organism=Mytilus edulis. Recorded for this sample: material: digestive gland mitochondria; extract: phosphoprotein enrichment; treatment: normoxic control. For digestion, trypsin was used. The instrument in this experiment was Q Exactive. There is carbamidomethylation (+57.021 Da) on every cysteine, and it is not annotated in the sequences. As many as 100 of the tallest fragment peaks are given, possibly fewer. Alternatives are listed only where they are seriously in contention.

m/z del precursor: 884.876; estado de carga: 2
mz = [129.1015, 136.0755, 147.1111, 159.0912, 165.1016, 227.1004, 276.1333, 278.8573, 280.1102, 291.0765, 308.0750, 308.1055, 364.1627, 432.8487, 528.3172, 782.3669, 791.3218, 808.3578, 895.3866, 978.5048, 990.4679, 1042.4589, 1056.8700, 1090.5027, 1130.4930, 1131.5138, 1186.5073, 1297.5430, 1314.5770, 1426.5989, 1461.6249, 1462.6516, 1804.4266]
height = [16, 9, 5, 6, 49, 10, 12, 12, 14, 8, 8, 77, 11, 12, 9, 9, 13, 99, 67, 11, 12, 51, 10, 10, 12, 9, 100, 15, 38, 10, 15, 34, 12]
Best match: FCFQGSFSPSTCTSR (fairly confident)
Elemental formula: C75H109N21O25S2
Calculated monoisotopic mass: 1767.7345 Da
Explained intensity: 64%
Cleavages seen: 6 of 14
Order not shown by the fragments: F1-C2, G5-S6, P9-R15
Peak labels: 808.36 (y7); 895.39 (y8); 1042.46 (y9); 1186.51 (y11); 1314.58 (y12); 1461.62 (y13); 308.11 (b2); 791.32 (y7-NH3); 1297.54 (y12-NH3); 280.11 (a2); 276.13 (int FQ)